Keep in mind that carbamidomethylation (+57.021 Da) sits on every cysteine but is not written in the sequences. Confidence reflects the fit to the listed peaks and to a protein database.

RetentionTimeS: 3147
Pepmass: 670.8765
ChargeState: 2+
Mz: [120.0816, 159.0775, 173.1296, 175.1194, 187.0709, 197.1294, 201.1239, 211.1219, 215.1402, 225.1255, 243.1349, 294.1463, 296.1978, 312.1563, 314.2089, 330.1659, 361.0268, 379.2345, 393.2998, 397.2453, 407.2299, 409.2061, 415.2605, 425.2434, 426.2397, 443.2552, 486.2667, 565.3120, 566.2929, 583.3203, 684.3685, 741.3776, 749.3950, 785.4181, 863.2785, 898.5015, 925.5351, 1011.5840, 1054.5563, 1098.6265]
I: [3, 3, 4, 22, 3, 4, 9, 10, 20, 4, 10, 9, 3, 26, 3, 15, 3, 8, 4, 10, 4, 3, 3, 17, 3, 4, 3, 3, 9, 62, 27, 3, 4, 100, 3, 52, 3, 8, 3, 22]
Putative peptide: ELSLITTPPVDR (confidence 99%)
Formula: C59H101N15O20
Error: +2.8 ppm
Matched intensity: 85%
Bonds covered: 8 of 11
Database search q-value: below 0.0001
Peak labels: 173.1296 [internal-LS-CO], 175.1194 [y1], 197.1294 [internal-PV], 201.1239 [internal-LS], 215.1402 [a2], 225.1255 [b2-H2O], 243.1349 [b2], 296.1978 [internal-LSL-H2O], 312.1563 [b3-H2O], 314.2089 [internal-LSL], 330.1659 [b3], 409.2061 [internal-PPVD], 425.2434 [b4-H2O], 443.2552 [b4], 486.2667 [y4], 565.3120 [y5-H2O], 566.2929 [y5-NH3], 583.3203 [y5], 684.3685 [y6], 785.4181 [y7], 898.5015 [y8], 1011.5840 [y9], 1098.6265 [y10]

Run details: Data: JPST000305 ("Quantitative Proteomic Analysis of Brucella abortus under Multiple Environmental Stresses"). Sample organism: Brucella abortus. Recorded for this sample: strain: 104-M; material: cells. Enzymatic digestion was performed using trypsin. Spectra from Q Exactive.